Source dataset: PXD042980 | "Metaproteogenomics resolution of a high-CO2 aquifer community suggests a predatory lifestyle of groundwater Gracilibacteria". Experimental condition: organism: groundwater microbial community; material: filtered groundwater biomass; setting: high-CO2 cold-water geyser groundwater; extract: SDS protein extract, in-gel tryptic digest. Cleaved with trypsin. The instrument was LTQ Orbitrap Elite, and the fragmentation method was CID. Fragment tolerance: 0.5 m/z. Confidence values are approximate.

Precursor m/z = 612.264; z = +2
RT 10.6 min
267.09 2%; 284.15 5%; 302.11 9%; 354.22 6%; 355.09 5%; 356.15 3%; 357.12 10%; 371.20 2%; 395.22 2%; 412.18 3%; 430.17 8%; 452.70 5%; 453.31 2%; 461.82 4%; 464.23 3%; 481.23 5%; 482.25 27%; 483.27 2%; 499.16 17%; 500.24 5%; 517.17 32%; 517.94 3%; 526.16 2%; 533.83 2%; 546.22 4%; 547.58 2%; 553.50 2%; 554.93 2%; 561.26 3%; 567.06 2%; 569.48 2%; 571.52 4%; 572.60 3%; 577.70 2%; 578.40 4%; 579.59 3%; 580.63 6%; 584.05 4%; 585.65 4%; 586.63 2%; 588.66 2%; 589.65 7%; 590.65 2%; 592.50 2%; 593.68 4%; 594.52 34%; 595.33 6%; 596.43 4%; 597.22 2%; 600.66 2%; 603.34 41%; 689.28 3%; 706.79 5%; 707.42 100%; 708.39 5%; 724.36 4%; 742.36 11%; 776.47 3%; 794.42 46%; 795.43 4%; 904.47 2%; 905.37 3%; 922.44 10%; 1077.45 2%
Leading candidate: DGEQSPGASM[Oxidation]TK [99%]
PTMs: oxidation on M10 | Explained intensity: 68% | Backbone bonds with an ion: 6 of 11 | Measured neutral mass: 1222.513 Da | Order not shown by the fragments: D1-E3, P6-A8, M10-T11
Annotated peaks:
mz,ion
395.22,y3
482.25,y4
707.42,y7
354.22,y7 2+
794.42,y8
922.44,y9
461.82,y9 2+
302.11,b3
430.17,b4
517.17,b5
742.36,b8
1077.45,b11
464.23,y4-H2O
689.28,y7-H2O
776.47,y8-H2O
904.47,y9-H2O
905.37,y9-NH3
284.15,b3-H2O
412.18,b4-H2O
499.16,b5-H2O
724.36,b8-H2O
603.34,precursor-H2O 2+
483.27,y4 13C
708.39,y7 13C
795.43,y8 13C